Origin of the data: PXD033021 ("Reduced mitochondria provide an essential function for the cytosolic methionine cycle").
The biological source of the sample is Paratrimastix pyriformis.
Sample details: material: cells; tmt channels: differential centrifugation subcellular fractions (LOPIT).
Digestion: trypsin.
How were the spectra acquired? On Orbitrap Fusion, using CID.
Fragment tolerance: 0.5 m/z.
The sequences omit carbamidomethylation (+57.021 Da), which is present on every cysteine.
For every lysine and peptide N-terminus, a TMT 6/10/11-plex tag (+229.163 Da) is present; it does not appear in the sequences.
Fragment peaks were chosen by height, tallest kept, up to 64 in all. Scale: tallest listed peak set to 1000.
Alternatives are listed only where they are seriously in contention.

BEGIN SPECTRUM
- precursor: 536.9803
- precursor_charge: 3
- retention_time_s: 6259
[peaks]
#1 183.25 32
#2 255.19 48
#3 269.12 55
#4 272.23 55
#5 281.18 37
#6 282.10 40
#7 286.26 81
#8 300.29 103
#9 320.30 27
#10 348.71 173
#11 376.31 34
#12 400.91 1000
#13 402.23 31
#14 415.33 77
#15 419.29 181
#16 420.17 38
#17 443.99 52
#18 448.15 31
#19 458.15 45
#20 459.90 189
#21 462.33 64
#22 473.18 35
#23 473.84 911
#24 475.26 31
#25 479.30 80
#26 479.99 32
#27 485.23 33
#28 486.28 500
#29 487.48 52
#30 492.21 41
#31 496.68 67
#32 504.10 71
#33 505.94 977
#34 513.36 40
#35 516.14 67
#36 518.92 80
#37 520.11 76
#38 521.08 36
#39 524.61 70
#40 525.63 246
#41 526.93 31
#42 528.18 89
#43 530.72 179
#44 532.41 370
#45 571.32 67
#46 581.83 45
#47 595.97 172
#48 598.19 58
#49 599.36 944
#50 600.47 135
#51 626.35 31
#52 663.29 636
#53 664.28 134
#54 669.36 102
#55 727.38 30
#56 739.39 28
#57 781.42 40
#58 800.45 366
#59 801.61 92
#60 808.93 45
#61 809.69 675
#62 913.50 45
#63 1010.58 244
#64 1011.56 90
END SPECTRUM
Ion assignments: 255.19: y2-17 | 272.23: y2 | 300.29: b4^2+ | 348.71: b5^2+ | 400.91: y6^2+ | 402.23: y3-17 | 415.33: b2 | 419.29: y3 | 420.17: y3 M+1 | 473.84: b7^2+ | 486.28: b3 | 505.94: y8^2+ | 532.41: y4 | 595.97: b9^2+ | 599.36: b4 | 600.47: b4 M+1 | 663.29: y5 | 664.28: y5 M+1 | 669.36: b10^2+ | 800.45: y6 | 801.61: y6 M+1 | 913.50: y7 | 1010.58: y8 | 1011.56: y8 M+1
Best hit: GQAIPIHMIFPR, 99%
Modified residues: only the fixed ones | Elemental formula: C72[13C]4H122N19[15N]O16S | Monoisotopic mass: 1607.9173 Da | Precursor mass error: +1.1 ppm | Share of listed intensity explained: 71% | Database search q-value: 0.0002 | Protein's organism: Paratrimastix pyriformis